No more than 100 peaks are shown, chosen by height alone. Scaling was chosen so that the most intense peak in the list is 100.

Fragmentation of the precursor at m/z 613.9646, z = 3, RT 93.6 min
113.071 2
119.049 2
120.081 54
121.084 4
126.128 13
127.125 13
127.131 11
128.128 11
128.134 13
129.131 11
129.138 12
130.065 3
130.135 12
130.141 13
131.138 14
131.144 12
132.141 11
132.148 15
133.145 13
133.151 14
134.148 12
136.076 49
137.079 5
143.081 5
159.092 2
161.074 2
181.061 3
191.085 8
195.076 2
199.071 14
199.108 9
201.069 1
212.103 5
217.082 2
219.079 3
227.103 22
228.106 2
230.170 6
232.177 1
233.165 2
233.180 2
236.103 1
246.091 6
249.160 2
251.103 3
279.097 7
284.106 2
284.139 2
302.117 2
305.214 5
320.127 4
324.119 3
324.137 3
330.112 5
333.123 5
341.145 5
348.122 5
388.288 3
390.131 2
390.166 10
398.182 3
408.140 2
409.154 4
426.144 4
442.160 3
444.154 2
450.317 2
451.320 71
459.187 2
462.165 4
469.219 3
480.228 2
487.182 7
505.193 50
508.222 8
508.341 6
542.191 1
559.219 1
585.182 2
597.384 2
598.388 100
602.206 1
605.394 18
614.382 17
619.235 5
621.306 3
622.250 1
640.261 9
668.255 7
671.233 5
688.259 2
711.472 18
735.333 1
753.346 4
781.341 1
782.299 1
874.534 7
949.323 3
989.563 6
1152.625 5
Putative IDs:
1) [Acetyl]-SSMNPEYDYLFK[TMTpro]	99%
Modifications: acetylation on the N-terminus and a TMTpro tag on K12
Chemical formula: C78[13C]7H123N15[15N]2O26S
Calculated monoisotopic mass: 1838.8721 Da
Intensity explained: 82%
Order not fixed by the main ion series: S1-S2
Assigned peaks: imm. F at 120.081, imm. F iso1 at 121.084, reporter at 126.128, reporter at 127.125, reporter at 127.131, reporter at 128.128, reporter at 128.134, reporter at 129.131, reporter at 129.138, reporter at 130.135, reporter at 130.141, reporter at 131.138, reporter at 131.144, reporter at 132.141, reporter at 132.148, reporter at 133.145, reporter at 133.151, reporter at 134.148, imm. Y at 136.076, imm. Y iso1 at 137.079, internal SM-CO at 191.085, b2-H2O at 199.071, internal PE-CO at 199.108, internal SM-H2O at 201.069, internal NP at 212.103, b2 at 217.082, internal SM at 219.079, internal PE at 227.103, internal PE iso1 at 228.106, internal MN at 246.091, internal YD-CO at 251.103, internal YD at 279.097, whole tag at 305.214, a3 at 320.127, b3-H2O at 330.112, internal SMN at 333.123, internal NPE at 341.145, b3 at 348.122, internal EYD-H2O at 390.131, internal PEY at 390.166, internal EYD at 408.140, internal YDY at 442.160, b4-H2O at 444.154, y1 at 451.320, b4 at 462.165, internal PEYD at 505.193, b5-NH3 at 542.191, b5 at 559.219, y2 at 598.388, internal PEYDY at 668.255, b6-NH3 at 671.233, b6 at 688.259, y3 at 711.472, internal PEYDYL at 781.341, y4 at 874.534, b8-NH3 at 949.323, y5 at 989.563, y6 at 1152.625

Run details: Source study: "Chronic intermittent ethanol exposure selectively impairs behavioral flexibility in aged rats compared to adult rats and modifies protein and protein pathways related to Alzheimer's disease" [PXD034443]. The sample originates from Rattus norvegicus. Sample details: material: hippocampus; time: young adult (8 weeks old at start); tmt mix: ethanol gavage and water gavage rats; fraction: 18. Digestion enzyme: trypsin. The mass spectrometer used for acquisition was Q Exactive HF.